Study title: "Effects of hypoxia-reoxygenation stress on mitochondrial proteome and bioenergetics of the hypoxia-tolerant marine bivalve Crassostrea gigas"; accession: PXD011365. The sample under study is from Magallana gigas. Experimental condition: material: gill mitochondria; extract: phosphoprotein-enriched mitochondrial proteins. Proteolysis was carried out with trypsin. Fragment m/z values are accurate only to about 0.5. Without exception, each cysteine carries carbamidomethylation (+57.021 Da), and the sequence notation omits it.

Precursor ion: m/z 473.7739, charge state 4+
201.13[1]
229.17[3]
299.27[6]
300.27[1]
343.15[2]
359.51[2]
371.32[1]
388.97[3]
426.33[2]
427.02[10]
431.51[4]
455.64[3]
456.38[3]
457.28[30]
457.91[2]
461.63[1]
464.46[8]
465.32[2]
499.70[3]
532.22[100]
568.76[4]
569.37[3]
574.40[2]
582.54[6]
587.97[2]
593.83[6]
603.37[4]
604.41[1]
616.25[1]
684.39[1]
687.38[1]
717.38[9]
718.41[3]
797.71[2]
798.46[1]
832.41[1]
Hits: {"IGQPGYIPTKLDILHAR": "90%"}
Molecular formula: C87H142N24O23
Calculated monoisotopic mass: 1891.0680 Da
Precursor mass error: -0.8 ppm
Matched intensity: 57%
Protein: Guanine nucleotide-binding protein subunit alpha-12 (CGI_10020412, K1RBW4)
Organism: Magallana gigas
Precursor neutral mass: 1891.066 Da
Order taken from the database: G2-Q3, G5-I7, P8-T9, K10-R17
Matched peaks:
229.17	y2-NH3+
299.27	b3+
464.46	b9++
499.70	y13+++
532.22	y14+++
582.54	y10++
593.83	y16+++
797.71	y14++